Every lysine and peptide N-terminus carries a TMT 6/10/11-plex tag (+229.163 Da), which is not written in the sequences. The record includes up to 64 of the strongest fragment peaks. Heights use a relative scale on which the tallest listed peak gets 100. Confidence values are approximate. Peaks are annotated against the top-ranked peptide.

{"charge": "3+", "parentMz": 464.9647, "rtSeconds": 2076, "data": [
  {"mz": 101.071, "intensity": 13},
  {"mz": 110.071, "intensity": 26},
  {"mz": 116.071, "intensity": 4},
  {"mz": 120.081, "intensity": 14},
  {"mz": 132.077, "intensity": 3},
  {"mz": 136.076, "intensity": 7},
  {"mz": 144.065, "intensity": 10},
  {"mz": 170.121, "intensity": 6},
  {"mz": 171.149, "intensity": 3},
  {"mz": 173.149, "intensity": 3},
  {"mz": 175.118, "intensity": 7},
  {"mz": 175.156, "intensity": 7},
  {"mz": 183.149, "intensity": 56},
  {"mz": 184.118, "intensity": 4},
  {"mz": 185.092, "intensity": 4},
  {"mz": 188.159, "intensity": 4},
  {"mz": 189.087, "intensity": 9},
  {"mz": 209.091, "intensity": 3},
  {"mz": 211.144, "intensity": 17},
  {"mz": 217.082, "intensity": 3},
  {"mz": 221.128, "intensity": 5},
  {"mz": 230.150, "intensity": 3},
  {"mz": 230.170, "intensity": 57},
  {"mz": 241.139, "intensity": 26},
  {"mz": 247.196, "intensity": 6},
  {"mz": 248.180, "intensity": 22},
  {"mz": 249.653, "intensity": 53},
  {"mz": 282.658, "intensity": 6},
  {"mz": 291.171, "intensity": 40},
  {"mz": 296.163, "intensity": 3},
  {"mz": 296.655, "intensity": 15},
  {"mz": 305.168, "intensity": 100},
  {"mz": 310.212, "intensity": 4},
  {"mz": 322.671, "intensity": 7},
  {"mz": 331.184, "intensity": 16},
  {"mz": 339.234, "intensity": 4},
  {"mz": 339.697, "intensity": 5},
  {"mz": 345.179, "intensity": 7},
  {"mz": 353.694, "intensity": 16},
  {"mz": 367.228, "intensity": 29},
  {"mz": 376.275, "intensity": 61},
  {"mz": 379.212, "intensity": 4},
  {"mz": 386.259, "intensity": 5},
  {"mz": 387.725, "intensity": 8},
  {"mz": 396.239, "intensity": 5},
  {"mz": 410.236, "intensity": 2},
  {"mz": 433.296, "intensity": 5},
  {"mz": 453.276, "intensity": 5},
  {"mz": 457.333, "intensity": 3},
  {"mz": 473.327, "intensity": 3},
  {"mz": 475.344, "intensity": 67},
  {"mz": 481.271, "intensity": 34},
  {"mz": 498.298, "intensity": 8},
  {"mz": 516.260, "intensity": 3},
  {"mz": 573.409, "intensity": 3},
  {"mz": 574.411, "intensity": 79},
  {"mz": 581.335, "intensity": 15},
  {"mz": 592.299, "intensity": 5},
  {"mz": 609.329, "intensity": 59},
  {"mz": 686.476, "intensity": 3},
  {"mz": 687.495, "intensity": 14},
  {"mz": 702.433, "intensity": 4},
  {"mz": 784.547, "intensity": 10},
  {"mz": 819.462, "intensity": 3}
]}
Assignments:
mz,ion
101.07,immonium Q
110.07,immonium H
183.15,int. PI-CO
184.12,b1²⁺
211.14,int. PI
230.17,whole tag
241.14,b2²⁺
296.16,b3-H2O²⁺
296.66,b3-NH3²⁺
305.17,b3²⁺
310.21,int. PIV
339.23,a1
345.18,b4-NH3²⁺
353.69,b4²⁺
367.23,b1
376.28,y1
410.24,b5²⁺
453.28,a2
457.33,y2-H2O
475.34,y2
481.27,b2
574.41,y3
581.34,a3
592.30,b3-NH3
609.33,b3
687.50,y4
784.55,y5
819.46,b5
Putative peptide: HNQPIVVK
Confidence in the match: very high
Modified residues: only the fixed ones | Bond coverage: 7 of 7 | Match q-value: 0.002 | Protein match: 60S ribosomal protein L27a, putative (PF3D7_0618300, C6KT23) | Protein positions: 118-125 | Observed mass: 1391.872 Da | Stretches of unproven order: none

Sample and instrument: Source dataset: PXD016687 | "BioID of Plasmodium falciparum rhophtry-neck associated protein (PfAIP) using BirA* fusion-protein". Sample origin: Plasmodium falciparum. Recorded for this sample: material: schizont-infected erythrocytes; genotype: PfAIP-2xFKBP-GFP with mCherry-FRB-BirA* ligase; extract: streptavidin enrichment of biotinylated proteins; method: TMT labelling, nanoLC-MS/MS Q Exactive Plus, positive DDA; mixed samples: rapalog-treated and untreated. Digestion was done with trypsin.